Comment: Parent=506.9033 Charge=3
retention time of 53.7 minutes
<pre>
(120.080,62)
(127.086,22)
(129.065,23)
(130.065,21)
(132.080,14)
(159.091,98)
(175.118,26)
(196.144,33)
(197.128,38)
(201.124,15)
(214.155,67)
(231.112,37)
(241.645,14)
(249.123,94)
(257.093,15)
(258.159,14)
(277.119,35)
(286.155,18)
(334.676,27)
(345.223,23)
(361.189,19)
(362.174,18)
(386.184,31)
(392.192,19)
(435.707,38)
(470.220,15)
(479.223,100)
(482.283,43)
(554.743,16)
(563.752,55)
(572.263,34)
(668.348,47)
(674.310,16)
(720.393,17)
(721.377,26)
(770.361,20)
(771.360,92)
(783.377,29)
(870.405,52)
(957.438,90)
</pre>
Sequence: EFVWSSDGEHAVR (very strong)
Mods: none; Chemical formula: C67H95N19O22; Mass error: -1.2 ppm; Matched intensity: 63%; Observed mass: 1517.688 Da; Peptide ends: one end was not made by the enzyme; Stretches of unproven order: E1-F2, G8-E9, A11-V12
Explained peaks:
m/z 120.08: imm(F)
m/z 159.09: imm(W)
m/z 175.12: y1
m/z 241.65: y4^2+
m/z 249.12: a2
m/z 258.16: internal-VW-CO
m/z 277.12: b2
m/z 286.16: internal-VW
m/z 334.68: y6^2+
m/z 345.22: y3
m/z 392.19: y7^2+
m/z 435.71: y8^2+
m/z 470.22: y9-H2O^2+
m/z 479.22: y9^2+
m/z 482.28: y4
m/z 563.75: y10-NH3^2+
m/z 572.26: y10^2+
m/z 668.35: y6
m/z 783.38: y7
m/z 870.41: y8
m/z 957.44: y9

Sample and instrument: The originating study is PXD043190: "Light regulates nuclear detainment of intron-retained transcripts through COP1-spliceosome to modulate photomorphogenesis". Material from Arabidopsis thaliana was analysed. Conditions of this sample: genotype: DCS2 overexpression (YFP tag); treatment: immunoprecipitation bait DCS2 (YFP tag). Protease for the digest: trypsin. The instrument in this experiment was Orbitrap Fusion; ions were fragmented by HCD.